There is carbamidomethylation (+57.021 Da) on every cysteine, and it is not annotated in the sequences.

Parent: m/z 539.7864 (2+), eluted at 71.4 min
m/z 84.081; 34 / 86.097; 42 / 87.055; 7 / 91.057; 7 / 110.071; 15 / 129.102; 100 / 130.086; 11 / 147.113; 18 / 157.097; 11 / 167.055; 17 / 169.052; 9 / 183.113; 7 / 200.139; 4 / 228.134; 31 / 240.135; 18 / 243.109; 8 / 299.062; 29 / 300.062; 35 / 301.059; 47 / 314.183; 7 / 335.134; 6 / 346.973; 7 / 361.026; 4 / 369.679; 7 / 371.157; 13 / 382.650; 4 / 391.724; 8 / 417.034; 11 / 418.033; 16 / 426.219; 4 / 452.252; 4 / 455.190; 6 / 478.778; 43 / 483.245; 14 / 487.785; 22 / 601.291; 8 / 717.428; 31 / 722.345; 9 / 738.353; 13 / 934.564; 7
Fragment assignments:
- 84.081: imm K-NH3
- 86.097: imm L/I
- 87.055: imm N
- 110.071: imm H
- 129.102: y(1)-H2O
- 130.086: y(1)-NH3
- 147.113: y(1)
- 200.139: a(2)
- 228.134: b(2)
- 369.679: y(6)++
- 426.219: y(7)++
- 455.190: internal-HETS
- 483.245: y(8)++
- 601.291: y(5)
- 738.353: y(6)
Proposed sequence: INLHETSHK
Estimated probability: 99%
Other possibilities: none in contention
Modifications: none | Matched intensity: 45% | Neutral mass: 1077.558 Da | Stretches of unproven order: E5-H8

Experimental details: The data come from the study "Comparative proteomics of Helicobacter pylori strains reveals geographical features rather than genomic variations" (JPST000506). Conditions of this sample: organism: Helicobacter pylori. The digest was prepared with trypsin.